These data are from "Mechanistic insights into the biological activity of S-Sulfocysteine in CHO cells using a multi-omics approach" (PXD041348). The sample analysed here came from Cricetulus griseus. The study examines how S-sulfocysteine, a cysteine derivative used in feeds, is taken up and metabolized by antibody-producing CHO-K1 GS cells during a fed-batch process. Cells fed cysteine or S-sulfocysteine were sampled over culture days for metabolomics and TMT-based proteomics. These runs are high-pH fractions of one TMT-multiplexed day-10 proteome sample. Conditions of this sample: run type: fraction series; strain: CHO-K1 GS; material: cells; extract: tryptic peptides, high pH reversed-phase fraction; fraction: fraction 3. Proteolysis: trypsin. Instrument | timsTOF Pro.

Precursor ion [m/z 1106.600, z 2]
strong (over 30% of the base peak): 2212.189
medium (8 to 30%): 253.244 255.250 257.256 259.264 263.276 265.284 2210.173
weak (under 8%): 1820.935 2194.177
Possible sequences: {"[TMTpro]-SPFEVQVGPEAGMQK[TMTpro]": 0.60}
Neutral mass: 2211.185 Da
Explained peaks: 1820.935 y14; 2212.189 p